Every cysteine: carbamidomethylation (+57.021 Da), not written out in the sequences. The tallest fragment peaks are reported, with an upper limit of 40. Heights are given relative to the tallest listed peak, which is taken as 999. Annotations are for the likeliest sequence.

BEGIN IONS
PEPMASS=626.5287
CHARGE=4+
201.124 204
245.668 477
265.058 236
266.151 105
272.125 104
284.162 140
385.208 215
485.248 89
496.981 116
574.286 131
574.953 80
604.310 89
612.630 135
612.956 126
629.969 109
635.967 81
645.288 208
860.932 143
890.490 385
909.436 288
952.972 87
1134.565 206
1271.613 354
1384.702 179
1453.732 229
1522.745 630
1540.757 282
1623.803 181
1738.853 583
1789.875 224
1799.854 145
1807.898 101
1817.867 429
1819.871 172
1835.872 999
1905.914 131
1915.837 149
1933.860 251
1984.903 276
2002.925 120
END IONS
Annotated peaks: b2 = 201.12, y3^2 = 245.67, int(DGV) = 272.13, b3-H2O = 284.16, b4-H2O = 385.21, y15^3 = 612.96, y7 = 890.49, y9 = 1134.57, y10 = 1271.61, y11 = 1384.70, y12-H3PO4 = 1453.73, y13-H3PO4 = 1540.76, y15-H3PO4 = 1738.85, y17-H3PO4 = 2002.93
Call: LSTTPS(+79.97)PTSS(+79.97)LHEDGVEDFR(+6.02)R(+6.02)
Conf.: 0.30
Could also be: LSTT(+79.97)PSPTSS(+79.97)LHEDGVEDFR(+6.02)R(+6.02) (confidence 0.15); LSTTPS(+79.97)PTS(+79.97)SLHEDGVEDFR(+6.02)R(+6.02) (confidence 0.15); LST(+79.97)TPSPTSS(+79.97)LHEDGVEDFR(+6.02)R(+6.02) (confidence 0.10)
Same sequence; the site is what is uncertain.

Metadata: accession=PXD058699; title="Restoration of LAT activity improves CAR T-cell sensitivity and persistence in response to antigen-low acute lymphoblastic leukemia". Biological source: Homo sapiens. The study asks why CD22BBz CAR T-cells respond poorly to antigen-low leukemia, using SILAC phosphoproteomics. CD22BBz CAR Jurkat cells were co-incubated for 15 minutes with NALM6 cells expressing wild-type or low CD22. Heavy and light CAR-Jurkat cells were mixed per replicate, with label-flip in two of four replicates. Digest: trypsin. These spectra were measured on Q Exactive HF-X. Fragments with a clear isotope pattern were recalculated as singly charged ions.